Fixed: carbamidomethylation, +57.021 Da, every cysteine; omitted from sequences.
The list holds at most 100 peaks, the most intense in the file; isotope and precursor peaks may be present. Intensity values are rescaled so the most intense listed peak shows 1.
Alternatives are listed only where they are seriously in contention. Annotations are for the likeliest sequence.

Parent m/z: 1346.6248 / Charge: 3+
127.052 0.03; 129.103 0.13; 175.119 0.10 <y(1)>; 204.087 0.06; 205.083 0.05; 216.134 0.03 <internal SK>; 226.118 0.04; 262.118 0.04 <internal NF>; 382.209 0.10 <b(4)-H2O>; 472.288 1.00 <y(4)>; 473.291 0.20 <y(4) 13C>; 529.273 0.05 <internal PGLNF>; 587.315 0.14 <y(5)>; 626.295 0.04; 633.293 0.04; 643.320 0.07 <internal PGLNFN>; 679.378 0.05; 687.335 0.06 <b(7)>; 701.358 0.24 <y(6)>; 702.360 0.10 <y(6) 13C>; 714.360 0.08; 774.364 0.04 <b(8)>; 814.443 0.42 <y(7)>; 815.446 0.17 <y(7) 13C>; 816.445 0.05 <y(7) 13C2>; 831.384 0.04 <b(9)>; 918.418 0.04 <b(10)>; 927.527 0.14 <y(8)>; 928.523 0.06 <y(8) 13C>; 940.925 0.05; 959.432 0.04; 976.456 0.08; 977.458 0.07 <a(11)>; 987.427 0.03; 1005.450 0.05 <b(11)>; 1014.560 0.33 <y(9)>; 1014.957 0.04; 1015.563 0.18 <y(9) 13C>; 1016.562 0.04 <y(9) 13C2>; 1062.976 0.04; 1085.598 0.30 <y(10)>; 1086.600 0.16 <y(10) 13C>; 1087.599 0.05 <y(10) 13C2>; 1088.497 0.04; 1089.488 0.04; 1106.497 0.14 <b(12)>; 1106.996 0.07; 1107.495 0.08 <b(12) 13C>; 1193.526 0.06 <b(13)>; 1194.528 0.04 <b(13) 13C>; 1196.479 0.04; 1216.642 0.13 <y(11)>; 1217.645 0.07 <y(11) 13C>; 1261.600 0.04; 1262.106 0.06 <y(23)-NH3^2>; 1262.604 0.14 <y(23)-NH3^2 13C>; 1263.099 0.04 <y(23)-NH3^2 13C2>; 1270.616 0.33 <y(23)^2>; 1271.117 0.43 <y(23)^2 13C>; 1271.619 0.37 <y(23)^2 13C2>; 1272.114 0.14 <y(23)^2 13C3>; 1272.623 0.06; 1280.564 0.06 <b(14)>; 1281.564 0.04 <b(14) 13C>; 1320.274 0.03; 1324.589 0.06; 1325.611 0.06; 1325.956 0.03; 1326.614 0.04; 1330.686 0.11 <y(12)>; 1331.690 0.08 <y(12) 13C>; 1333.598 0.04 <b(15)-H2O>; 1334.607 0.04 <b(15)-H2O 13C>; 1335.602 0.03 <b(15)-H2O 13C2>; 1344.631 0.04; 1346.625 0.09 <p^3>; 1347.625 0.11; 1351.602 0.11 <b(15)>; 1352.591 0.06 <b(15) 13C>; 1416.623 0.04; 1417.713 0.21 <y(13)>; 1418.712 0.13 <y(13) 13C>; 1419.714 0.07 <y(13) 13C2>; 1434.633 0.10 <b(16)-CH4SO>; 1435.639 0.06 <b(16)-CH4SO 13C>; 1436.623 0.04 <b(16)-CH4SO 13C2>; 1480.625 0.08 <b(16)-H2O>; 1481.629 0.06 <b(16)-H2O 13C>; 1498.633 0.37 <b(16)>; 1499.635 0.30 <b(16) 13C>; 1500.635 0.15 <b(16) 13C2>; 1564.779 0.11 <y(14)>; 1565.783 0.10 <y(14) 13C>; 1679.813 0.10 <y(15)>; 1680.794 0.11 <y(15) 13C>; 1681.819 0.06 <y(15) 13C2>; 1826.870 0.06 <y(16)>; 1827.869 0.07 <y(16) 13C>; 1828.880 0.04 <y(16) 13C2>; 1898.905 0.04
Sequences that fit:
  SSKPESASGSSTSSAM(ox)PGLNFNAFDFSNMASILNDPSIR (99%)
Elemental formula: C170H265N47O63S2
Error: +2.6 ppm
Intensity explained: 86%
Protein match: Ankyrin repeat domain-containing protein 2A (AKR2A, Q9SAR5)
Taxon: Arabidopsis thaliana
Precursor neutral mass: 4036.853 Da
Residues whose order the peaks leave open: S1-A7, P17-A23, P36-I38

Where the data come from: Sample: Arabidopsis thaliana. Conditions of this sample: material: aerial parts; treatment: wind 4 m/s for 5 min; genotype: MKK1-TurboID transgenic. Instrument: Orbitrap Fusion Lumos.